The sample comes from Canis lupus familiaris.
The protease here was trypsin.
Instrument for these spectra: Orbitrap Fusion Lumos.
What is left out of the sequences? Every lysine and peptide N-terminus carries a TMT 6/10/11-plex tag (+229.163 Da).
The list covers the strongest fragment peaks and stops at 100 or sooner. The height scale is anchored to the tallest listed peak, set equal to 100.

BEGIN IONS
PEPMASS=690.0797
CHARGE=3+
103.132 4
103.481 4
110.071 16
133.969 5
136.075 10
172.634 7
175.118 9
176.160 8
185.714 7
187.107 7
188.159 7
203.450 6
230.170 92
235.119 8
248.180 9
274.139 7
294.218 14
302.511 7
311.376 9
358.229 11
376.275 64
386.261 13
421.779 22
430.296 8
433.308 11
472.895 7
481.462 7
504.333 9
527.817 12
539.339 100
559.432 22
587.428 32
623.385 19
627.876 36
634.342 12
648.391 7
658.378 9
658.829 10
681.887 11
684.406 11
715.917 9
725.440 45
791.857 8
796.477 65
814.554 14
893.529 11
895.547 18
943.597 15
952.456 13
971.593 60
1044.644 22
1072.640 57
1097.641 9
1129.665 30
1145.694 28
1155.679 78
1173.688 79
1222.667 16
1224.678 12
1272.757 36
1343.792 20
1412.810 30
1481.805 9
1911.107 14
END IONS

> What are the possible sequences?
KPSAETTVASVYK
Est. probability: 99%

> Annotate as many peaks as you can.
136.075 Imm-Y, 187.107 internal-SV, 230.170 whole tag, 294.218 b1++, 376.275 y1, 386.261 b3++, 421.779 b4++, 527.817 b6-H2O++, 539.339 y2, 559.432 a1, 587.428 b1, 627.876 b8-H2O++, 684.406 parent-NH3+++, 715.917 b10++, 725.440 y4, 796.477 y5, 895.547 y6, 943.597 a5, 971.593 b5, 1044.644 a6, 1072.640 b6, 1097.641 y8, 1145.694 a7, 1155.679 b7-H2O, 1173.688 b7, 1272.757 b8, 1343.792 b9, 1412.810 b10-H2O, 1481.805 y12

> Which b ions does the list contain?
b1, b3, b4, b5, b6, b7, b8, b9 and b10.

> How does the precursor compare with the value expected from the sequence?
Theoretical m/z 690.0801; mass error -0.6 ppm.

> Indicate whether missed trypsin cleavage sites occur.
There are none.